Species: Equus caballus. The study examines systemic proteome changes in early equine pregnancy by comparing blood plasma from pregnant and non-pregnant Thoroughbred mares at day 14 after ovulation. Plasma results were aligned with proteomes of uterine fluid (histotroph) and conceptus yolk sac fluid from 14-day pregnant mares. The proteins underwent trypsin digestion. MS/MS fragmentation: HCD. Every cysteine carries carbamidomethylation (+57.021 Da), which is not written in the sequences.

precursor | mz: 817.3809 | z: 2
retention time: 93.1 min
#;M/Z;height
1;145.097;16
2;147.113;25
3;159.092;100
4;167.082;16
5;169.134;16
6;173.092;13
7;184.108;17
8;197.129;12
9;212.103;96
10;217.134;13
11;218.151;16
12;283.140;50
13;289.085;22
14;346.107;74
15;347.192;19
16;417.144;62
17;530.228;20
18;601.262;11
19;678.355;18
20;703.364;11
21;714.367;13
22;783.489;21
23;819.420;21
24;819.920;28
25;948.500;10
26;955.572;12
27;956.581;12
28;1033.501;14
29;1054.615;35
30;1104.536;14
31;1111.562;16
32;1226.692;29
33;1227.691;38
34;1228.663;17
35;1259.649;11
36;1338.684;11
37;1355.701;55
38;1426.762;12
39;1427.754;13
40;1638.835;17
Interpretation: [+42.0106]-MDGALAAQMGEAVAEK (0.99)
Modifications: acetylation on the N-terminus
Formula: C67H112N18O25S2
Mass error: -0.9 ppm
Share of listed intensity explained: 27%
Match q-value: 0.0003
Organism: Equus caballus
Precursor neutral mass: 1632.747 Da
What each peak is: y1 = 147.113, b2 = 289.085, b3 = 346.107, y3 = 347.192, b4 = 417.144, b5 = 530.228, b6 = 601.262, y7 = 703.364, y10 = 1033.501, y11 = 1104.536